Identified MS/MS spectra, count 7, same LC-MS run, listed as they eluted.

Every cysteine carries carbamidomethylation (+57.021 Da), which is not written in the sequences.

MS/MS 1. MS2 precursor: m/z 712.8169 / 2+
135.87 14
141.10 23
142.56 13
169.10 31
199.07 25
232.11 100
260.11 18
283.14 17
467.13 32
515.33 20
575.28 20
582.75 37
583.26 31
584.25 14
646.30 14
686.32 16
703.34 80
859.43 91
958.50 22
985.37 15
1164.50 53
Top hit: DGM[Oxidation]M[Oxidation]VGVGAGQQSR, probability 90%
Modifications: oxidation on M3 and oxidation on M4
Bond coverage: 4 of 13
Source protein: Phosphoribosylaminoimidazolecarboxamide formyltransferase (CAUS1442_LOCUS13176, A0A6T6HRK1)
Measured neutral mass: 1423.619 Da
Ions assigned:
* 859.43 = y_9
* 703.34 = y_7
* 467.13 = b_4
* 958.50 = y_10
* 575.28 = y_5
* 686.32 = y_7-NH3
* 646.30 = y_13-H2O++

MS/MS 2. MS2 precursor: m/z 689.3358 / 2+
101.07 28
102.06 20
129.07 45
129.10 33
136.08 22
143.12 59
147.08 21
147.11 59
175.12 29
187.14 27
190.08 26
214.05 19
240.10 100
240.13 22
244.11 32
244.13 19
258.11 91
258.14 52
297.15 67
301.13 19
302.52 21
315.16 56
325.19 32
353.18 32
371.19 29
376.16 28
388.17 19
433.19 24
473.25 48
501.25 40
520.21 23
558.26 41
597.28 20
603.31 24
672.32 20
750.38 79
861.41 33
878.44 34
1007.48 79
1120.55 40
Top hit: EQIEQFDQNVK, probability 99%
Modifications: none
Bond coverage: 6 of 10
Source protein: ATP synthase subunit alpha (CAUS1442_LOCUS11707, A0A7R9X0Q5)
Measured neutral mass: 1376.657 Da
Ions assigned:
* 240.10 = b_2-H2O
* 258.11 = b_2
* 750.38 = y_6
* 1007.48 = y_8
* 147.11 = y_1
* 1120.55 = y_9
* 878.44 = y_7
* 861.41 = y_7-NH3
* 129.10 = y_1-H2O
* 353.18 = b_3-H2O
* 371.19 = b_3
* 101.07 = immonium Q
* 603.31 = y_5
* 102.06 = a_1

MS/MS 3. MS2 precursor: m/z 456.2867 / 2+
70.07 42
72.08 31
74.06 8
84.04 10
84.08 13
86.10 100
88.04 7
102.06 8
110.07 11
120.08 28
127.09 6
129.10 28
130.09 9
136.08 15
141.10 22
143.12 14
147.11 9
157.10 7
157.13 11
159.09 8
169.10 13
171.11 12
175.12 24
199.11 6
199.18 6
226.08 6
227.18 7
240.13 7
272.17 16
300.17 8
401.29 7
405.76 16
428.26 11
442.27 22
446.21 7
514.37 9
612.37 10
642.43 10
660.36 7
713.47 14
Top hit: TPAQILIR, probability 95%
Modifications: none
Bond coverage: 6 of 7
Source protein: NADP-dependent oxidoreductase domain-containing protein (CAUS1442_LOCUS14961, A0A6T6I7A8)
Measured neutral mass: 910.559 Da
Ions assigned:
* 86.10 = immonium L/I
* 70.07 = immonium P
* 175.12 = y_1
* 141.10 = internal-PA-CO
* 405.76 = y_7++
* 713.47 = y_6
* 169.10 = internal-PA
* 171.11 = a_2
* 642.43 = y_5
* 84.04 = immonium Q-NH3
* 514.37 = y_4
* 74.06 = a_1
* 227.18 = internal-IL
* 401.29 = y_3
* 199.11 = b_2
* 199.18 = internal-IL-CO

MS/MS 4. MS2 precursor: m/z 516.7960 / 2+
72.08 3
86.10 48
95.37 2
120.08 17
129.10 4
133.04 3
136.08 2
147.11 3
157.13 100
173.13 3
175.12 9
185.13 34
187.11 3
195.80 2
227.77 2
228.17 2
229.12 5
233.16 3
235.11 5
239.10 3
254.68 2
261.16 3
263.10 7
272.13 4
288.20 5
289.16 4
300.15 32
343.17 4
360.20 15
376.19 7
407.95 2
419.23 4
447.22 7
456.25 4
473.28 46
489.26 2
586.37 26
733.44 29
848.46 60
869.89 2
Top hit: AIDFILANR, probability 99%
Modifications: none
Bond coverage: 7 of 8
Source protein: Uncharacterized protein (CAUS1442_LOCUS9349, A0A7R9ZPS0)
Measured neutral mass: 1031.577 Da
Ions assigned:
* 157.13 = a_2
* 848.46 = y_7
* 86.10 = immonium L/I
* 473.28 = y_4
* 185.13 = b_2
* 300.15 = b_3
* 733.44 = y_6
* 586.37 = y_5
* 120.08 = immonium F
* 360.20 = y_3
* 175.12 = y_1
* 263.10 = internal-DF
* 376.19 = internal-IDF
* 447.22 = b_4
* 235.11 = internal-DF-CO
* 229.12 = internal-ID
* 289.16 = y_2
* 419.23 = a_4
* 456.25 = y_4-NH3
* 343.17 = y_3-NH3
* 272.13 = y_2-NH3
* 261.16 = internal-FI
* 233.16 = internal-FI-CO

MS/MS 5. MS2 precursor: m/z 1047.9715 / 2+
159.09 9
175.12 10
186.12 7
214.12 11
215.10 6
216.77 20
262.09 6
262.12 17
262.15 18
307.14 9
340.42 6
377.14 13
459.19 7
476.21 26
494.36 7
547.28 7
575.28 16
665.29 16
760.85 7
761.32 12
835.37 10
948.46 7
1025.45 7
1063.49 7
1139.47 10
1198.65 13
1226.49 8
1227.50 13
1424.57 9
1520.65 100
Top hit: VDFNVPMNDDLEITDDSR, probability 90%
Modifications: none
Bond coverage: 8 of 17
Source protein: Phosphoglycerate kinase (CAUS1442_LOCUS5237, A0A7R9ZL45)
Measured neutral mass: 2093.928 Da
Ions assigned:
* 1520.65 = y_13
* 476.21 = b_4
* 262.15 = y_2
* 262.12 = internal-FN
* 575.28 = b_5
* 214.12 = internal-NV
* 835.37 = y_7
* 175.12 = y_1
* 186.12 = internal-NV-CO
* 459.19 = b_4-NH3
* 948.46 = y_8
* 1063.49 = y_9
* 215.10 = b_2

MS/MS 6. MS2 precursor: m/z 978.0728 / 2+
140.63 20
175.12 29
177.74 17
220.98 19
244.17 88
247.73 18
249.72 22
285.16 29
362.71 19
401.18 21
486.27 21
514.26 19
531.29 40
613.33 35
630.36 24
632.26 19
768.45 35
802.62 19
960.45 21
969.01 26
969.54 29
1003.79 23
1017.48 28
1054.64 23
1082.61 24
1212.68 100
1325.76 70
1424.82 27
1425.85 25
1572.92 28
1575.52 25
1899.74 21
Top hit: LGNVFVIGTGTKPQVSLPK, probability 90%
Modifications: none
Bond coverage: 7 of 18
Source protein: 40S ribosomal protein S4 (CAUS1442_LOCUS13121, A0A7R9ZR30)
Measured neutral mass: 1954.131 Da
Ions assigned:
* 1212.68 = y_12
* 244.17 = y_2
* 1325.76 = y_13
* 531.29 = b_5
* 768.45 = y_7
* 613.33 = b_6-NH3
* 285.16 = b_3
* 969.54 = p-NH3++
* 1424.82 = y_14
* 630.36 = b_6
* 1054.64 = y_10
* 514.26 = b_5-NH3

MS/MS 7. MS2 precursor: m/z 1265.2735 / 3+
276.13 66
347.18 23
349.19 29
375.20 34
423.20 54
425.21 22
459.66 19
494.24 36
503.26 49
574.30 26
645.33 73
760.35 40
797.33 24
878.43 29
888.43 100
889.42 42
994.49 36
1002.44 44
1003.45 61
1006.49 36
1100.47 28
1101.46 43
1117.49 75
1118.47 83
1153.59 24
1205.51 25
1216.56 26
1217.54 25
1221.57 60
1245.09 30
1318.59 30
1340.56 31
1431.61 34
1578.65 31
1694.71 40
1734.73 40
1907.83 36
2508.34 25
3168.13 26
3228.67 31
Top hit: FQFAPSSIQAGSPNNVQITLDFNTVDNGADAAQAER, probability 90%
Modifications: none
Bond coverage: 15 of 35
Source protein: VWFD domain-containing protein (CAUS1442_LOCUS2812, A0A7R9WQ56)
Measured neutral mass: 3792.799 Da
Ions assigned:
* 888.43 = y_9
* 1117.49 = y_11
* 645.33 = y_6
* 276.13 = b_2
* 1221.57 = b_12
* 423.20 = b_3
* 503.26 = y_4
* 1002.44 = y_10
* 760.35 = y_7
* 494.24 = b_4
* 1006.49 = b_9
* 375.20 = y_3
* 878.43 = b_8
* 1100.47 = y_11-NH3
* 1216.56 = y_12
* 574.30 = y_5
* 425.21 = internal-PNNV

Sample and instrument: Biological source: Craspedostauros australis. Recorded for this sample: material: frustule (cell wall) extract. Protein cleavage by trypsin. Data acquired on Q Exactive HF.